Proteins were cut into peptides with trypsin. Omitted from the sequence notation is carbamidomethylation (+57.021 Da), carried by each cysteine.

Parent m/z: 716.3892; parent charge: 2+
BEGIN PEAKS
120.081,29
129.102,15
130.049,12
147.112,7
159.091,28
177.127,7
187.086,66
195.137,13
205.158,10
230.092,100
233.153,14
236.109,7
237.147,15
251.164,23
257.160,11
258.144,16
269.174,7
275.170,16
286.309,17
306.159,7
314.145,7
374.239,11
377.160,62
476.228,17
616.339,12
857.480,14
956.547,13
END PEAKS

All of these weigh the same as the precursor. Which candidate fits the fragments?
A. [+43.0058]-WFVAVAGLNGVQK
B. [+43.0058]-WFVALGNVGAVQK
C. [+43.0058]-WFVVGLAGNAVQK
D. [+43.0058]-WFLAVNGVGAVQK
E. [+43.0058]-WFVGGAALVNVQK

C: [+43.0058]-WFVVGLAGNAVQK. Matching the b and y ions to the spectrum gives 7 for A, 7 for B, 9 for C, 5 for D and 7 for E.

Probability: 0.90
Marked peaks: 120.081 = imm(F) | 129.102 = y1-H2O | 147.112 = y1 | 159.091 = imm(W) | 230.092 = b1 | 257.160 = y2-H2O | 258.144 = y2-NH3 | 275.170 = y2 | 314.145 = int. AGNA | 374.239 = y3 | 377.160 = b2 | 476.228 = b3 | 616.339 = y6 | 857.480 = y9 | 956.547 = y10